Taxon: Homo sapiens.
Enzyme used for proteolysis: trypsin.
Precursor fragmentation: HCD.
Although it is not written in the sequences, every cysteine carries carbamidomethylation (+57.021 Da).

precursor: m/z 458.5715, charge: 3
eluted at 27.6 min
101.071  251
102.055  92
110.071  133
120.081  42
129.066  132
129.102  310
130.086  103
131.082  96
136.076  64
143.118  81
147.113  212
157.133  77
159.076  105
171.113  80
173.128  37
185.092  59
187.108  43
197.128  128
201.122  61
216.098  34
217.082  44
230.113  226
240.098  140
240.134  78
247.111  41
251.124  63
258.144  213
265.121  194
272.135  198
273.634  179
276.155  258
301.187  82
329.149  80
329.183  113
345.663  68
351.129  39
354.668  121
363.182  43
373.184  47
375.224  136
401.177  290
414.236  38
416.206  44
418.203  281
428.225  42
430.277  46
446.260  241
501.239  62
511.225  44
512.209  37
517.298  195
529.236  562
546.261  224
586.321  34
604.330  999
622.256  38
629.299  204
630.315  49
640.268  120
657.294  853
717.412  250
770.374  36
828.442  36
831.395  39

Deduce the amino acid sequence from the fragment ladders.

For the precursor at m/z 458.5715 in charge state 3+, the neutral mass is 1372.693 Da.

y ions, from the C-terminus, starting at water plus a proton (19.018):
y1 147.113: +128.095 = K
y2 276.155: +129.042 = E
y3 375.224: +99.069 = V
y4 446.260: +71.036 = A
y5 517.298: +71.038 = A
y6 604.330: +87.032 = S
y7 717.412: +113.082 = L/I
Gap between the last y ion and the whole peptide (MH+): 656.29 = an unresolved gap

Start at 1.007 (a proton) and follow the b series from the N-terminus:
b2 272.135: +271.128 = a gap that may be D + R (this step gives no order)
b3 401.177: +129.042 = E
b4 529.236: +128.059 = Q
b5 657.294: +128.058 = Q
b6 770.374: +113.080 = L/I

Reading, N- to C-terminus: <271.128>EQQLSAAVEK (unresolved stretches are given as masses). L is written for L/I.

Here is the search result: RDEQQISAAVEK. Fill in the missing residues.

RD accounts for the 271.128 gap (calc. 271.128).
Calculated mass 1372.695 Da; observed 1372.693 Da.

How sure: high, 99%
Matched peaks: [(147.11, "y1"), (276.16, "y2"), (375.22, "y3"), (446.26, "y4"), (517.30, "y5"), (604.33, "y6"), (717.41, "y7"), (272.14, "b2"), (401.18, "b3"), (529.24, "b4"), (265.12, "b4^2"), (657.29, "b5"), (329.15, "b5^2"), (770.37, "b6"), (129.10, "y1-H2O"), (130.09, "y1-NH3"), (258.14, "y2-H2O"), (586.32, "y6-H2O"), (828.44, "y8-NH3"), (414.24, "y8-H2O^2"), (511.23, "b4-H2O"), (512.21, "b4-NH3"), (640.27, "b5-NH3"), (373.18, "a3"), (501.24, "a4"), (629.30, "a5"), (131.08, "internal SA-CO"), (143.12, "internal AV-CO"), (159.08, "internal SA"), (171.11, "internal AV"), (173.13, "internal IS-CO"), (201.12, "internal IS"), (230.11, "internal SAA"), (329.18, "internal QIS"), (101.07, "Q immonium"), (102.06, "E immonium")]